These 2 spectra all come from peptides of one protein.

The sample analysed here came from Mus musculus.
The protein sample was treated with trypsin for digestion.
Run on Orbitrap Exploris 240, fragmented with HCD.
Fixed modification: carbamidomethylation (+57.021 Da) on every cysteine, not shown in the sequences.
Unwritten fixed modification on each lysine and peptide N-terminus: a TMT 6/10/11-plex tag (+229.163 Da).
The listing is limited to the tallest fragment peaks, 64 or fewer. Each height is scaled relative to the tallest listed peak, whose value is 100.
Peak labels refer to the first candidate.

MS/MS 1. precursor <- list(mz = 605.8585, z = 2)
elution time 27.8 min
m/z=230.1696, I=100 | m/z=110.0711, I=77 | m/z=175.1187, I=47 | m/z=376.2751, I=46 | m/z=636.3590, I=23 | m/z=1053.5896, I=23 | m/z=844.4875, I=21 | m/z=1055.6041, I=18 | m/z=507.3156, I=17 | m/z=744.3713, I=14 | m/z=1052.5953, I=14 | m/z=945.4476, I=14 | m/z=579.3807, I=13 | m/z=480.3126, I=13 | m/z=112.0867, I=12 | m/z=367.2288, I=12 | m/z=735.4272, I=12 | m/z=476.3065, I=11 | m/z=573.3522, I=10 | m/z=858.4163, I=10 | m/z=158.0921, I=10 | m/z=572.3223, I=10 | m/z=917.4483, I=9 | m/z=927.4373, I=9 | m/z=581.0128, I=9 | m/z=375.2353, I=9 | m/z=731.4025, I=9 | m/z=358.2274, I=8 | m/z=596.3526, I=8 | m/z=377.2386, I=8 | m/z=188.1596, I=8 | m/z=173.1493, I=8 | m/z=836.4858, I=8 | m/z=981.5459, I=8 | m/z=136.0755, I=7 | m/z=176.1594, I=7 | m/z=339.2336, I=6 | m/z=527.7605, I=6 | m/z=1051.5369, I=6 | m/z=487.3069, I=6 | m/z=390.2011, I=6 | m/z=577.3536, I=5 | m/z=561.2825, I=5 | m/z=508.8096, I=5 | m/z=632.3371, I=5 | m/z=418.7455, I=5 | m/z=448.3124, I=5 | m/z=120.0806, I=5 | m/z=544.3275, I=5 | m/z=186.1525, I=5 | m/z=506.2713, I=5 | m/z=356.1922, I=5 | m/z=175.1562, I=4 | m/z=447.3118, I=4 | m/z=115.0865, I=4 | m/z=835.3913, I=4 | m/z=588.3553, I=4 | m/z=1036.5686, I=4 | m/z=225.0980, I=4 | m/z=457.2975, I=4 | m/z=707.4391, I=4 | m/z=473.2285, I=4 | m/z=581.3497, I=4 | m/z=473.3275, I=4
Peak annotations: y1 (175.1187) | y3 (375.2353) | y5 (632.3371) | y6 (731.4025) | y7 (844.4875) | b1 (367.2288) | b2 (480.3126) | b3 (579.3807) | b4 (707.4391) | b5 (836.4858) | b5^2+ (418.7455) | y1-NH3 (158.0921) | a1 (339.2336) | imm(H) (110.0711) | imm(R-NH3) (112.0867) | cleaved tag (230.1696)
Top hit: HLVQESLR
Confidence: 99%

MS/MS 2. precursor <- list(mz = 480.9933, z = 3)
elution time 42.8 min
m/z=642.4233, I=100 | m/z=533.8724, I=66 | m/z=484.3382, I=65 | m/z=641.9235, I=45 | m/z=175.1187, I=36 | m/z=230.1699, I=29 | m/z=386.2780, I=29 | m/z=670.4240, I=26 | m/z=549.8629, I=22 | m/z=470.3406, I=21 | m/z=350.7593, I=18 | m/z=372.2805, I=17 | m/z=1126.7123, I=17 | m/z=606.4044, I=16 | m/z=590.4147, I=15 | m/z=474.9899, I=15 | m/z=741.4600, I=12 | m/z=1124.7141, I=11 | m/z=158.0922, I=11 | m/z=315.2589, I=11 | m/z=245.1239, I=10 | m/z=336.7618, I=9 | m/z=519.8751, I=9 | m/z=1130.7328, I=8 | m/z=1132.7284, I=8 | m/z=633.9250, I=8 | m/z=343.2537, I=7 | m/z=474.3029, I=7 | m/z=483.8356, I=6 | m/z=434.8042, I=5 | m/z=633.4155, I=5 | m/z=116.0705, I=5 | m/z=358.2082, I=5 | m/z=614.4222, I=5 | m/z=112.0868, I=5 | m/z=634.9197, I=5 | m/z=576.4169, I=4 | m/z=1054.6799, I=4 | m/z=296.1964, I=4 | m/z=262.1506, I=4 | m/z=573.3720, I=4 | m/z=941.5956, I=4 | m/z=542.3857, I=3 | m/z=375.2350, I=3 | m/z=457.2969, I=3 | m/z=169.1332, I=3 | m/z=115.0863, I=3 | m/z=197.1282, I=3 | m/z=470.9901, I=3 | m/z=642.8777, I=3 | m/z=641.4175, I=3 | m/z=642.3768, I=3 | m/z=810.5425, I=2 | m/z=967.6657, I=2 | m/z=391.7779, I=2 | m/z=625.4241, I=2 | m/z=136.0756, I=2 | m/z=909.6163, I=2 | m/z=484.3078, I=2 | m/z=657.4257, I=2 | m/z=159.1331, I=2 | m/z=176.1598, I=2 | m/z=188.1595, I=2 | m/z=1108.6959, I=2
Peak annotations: y1 (175.1187) | y2 (262.1506) | y3 (375.2350) | y4 (474.3029) | y5 (573.3720) | y6 (670.4240) | y7 (741.4600) | y8^2+ (549.8629) | b1 (343.2537) | b2^2+ (350.7593) | b3^2+ (386.2780) | b4^2+ (434.8042) | b5 (967.6657) | b5^2+ (484.3382) | b6^2+ (533.8724) | b7^2+ (590.4147) | b8^2+ (633.9250) | y1-NH3 (158.0922) | y2-NH3 (245.1239) | y3-NH3 (358.2082) | a1 (315.2589) | prec-H2O^3+ (474.9899) | PV-CO internal (169.1332) | PV internal (197.1282) | PVV internal (296.1964) | KAPV internal (625.4241) | imm(R-NH3) (112.0868) | cleaved tag (230.1699)
Top hit: IKAPVVLSR
Confidence: 99%

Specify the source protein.
Urocanate hydratase (Uroc1, Q8VC12).

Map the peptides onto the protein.
HLVQESLR (377-384), IKAPVVLSR (535-543).

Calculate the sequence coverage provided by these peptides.
17 of 676 residues; coverage 3%.